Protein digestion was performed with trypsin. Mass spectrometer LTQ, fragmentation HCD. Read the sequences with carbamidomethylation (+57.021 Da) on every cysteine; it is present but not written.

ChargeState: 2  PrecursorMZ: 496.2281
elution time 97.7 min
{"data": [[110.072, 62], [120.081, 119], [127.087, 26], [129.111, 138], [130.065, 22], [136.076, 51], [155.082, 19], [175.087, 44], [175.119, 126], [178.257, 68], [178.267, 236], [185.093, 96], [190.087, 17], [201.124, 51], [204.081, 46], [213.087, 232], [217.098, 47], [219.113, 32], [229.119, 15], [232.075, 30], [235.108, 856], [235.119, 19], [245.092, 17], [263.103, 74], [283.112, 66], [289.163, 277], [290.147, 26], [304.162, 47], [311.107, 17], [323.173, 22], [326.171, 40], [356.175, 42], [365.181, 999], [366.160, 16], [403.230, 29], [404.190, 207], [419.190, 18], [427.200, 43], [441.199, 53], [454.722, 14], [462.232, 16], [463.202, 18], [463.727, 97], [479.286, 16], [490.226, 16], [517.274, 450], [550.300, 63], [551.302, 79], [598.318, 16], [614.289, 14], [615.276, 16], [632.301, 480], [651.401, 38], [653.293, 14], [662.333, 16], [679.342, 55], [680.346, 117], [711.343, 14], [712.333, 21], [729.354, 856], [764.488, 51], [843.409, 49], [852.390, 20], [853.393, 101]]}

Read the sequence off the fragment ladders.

Charge 2+ and m/z 496.2281 put the neutral mass of the precursor at 990.442 Da.

y ladder as read from the C-terminus, with water plus a proton (19.018) as the base:
y1 175.119: +156.101 = R
y? 289.163: +114.044 = maybe N, or G + G
y? 404.190: +115.027 = D
y? 517.274: +113.084 = L/I
y? 632.301: +115.027 = D
y? 729.354: +97.053 = P
Subtracting the last y ion from MH+: 262.09 = possibly D + F, or M + M (order not shown)

From these steps alone: [gap 262.09]PDLD[gap 114.044]R. I and L are not distinguished.

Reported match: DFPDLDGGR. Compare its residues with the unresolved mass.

262.09: DF, 262.095 by calculation
114.044: GG, 114.043 by calculation
Total: 990.441 Da calculated, 990.442 Da from the precursor.

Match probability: 99%
Peak identities: 120.081 = immonium F, 175.119 = y1, 185.093 = PD-CO internal, 201.124 = DL-CO internal, 213.087 = PD internal, 229.119 = DL internal, 235.108 = a2, 245.092 = b2-H2O, 263.103 = b2, 289.163 = y3, 326.171 = PDL internal, 356.175 = y7-H2O++, 365.181 = y7++, 404.190 = y4, 441.199 = PDLD internal, 517.274 = y5, 614.289 = y6-H2O, 615.276 = y6-NH3, 632.301 = y6, 711.343 = y7-H2O, 712.333 = y7-NH3, 729.354 = y7